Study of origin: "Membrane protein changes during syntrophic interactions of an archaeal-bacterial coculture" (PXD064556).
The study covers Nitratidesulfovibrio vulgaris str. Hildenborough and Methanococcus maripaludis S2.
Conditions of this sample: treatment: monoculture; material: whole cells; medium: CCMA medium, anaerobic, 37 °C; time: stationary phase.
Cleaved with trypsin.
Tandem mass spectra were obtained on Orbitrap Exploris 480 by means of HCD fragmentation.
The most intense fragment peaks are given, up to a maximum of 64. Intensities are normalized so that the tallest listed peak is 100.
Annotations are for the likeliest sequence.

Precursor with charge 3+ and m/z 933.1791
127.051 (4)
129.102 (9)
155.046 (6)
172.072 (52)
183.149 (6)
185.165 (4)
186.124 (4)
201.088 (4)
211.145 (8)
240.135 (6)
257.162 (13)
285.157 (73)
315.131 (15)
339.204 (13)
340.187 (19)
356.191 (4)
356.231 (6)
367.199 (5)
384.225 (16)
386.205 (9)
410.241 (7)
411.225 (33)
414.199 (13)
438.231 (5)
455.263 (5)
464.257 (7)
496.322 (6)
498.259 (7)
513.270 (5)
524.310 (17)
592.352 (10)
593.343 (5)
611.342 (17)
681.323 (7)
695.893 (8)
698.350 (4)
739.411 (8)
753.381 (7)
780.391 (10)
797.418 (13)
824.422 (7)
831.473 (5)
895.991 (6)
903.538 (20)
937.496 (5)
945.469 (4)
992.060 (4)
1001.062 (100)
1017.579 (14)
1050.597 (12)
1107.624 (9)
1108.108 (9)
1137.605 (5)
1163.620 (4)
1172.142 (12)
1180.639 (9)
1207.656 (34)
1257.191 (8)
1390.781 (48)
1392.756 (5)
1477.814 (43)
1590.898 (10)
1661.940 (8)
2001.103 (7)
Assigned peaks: y4 at 464.257 | y5 at 592.352 | y8 at 903.538 | y9 at 1017.579 | y10 at 1180.639 | y12 at 1390.781 | y12^2+ at 695.893 | y13 at 1477.814 | y13^2+ at 739.411 | y14 at 1590.898 | y15 at 1661.940 | y15^2+ at 831.473 | y16^2+ at 895.991 | y18 at 2001.103 | y18^2+ at 1001.062 | y19^2+ at 1050.597 | y20^2+ at 1107.624 | y21^2+ at 1172.142 | y23^2+ at 1257.191 | b2 at 172.072 | b3 at 285.157 | b4 at 384.225 | b5 at 455.263 | b7 at 698.350 | b8 at 797.418 | y1-H2O at 129.102 | y10-NH3 at 1163.620 | y18-H2O^2+ at 992.060 | b2-NH3 at 155.046 | b4-NH3 at 367.199 | b7-NH3 at 681.323 | b8-NH3 at 780.391 | a3 at 257.162 | a4 at 356.231 | internal-PL-CO at 183.149 | internal-AE at 201.088 | internal-PL at 211.145 | internal-AEN at 315.131 | internal-PLE at 340.187 | internal-PLEA at 411.225 | internal-VAEN at 414.199 | internal-PLEAI at 524.310 | internal-PLEAIS at 611.342
ID: GNLVAENVPLEAISPLYNPTIKSMVK
Confidence in the match: secure
Modified residues: none
Chemical formula: C126H209N31O38S
Monoisotopic mass: 2796.5096 Da
Mass error: +2.1 ppm
Matched intensity: 82%
Backbone bonds with an ion: 17 of 25
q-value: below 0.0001
Protein's organism: Methanococcus maripaludis
Measured neutral mass: 2796.515 Da